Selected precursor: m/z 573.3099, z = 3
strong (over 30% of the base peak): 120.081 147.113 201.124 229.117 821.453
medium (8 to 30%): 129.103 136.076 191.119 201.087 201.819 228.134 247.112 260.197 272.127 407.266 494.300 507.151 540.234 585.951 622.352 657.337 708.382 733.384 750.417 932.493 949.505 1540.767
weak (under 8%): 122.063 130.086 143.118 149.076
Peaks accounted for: y1+ (147.113) | y2+ (260.197) | y3+ (407.266) | y4+ (494.300) | y5+ (622.352) | y6+ (750.417) | y7+ (821.453) | y8+ (949.505) | b2+ (229.117) | y1-H2O+ (129.103) | y1-NH3+ (130.086) | y6-NH3+ (733.384) | y8-NH3+ (932.493) | a2+ (201.124) | AE internal (201.087) | VQ internal (228.134) | Imm-F (120.081)
What it could be: {"DLVQAEIQAQQSFLK": "99%"}
Modifications: none
Monoisotopic mass: 1716.9046 Da
Explained intensity: 74%
From protein: Nesprin-2 (Syne2, Q6ZWQ0)
Residues: 3566-3580
Order not fixed by the main ion series: D1-L2, V3-I7

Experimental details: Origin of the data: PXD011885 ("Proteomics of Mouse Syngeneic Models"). The sample was taken from Mus musculus. Recorded for this sample: strain: LLCsr; tumor type: lung cancer; extract: membrane-enriched fraction. For digestion, trypsin was used. Tandem mass spectra were obtained on Q Exactive by means of HCD fragmentation.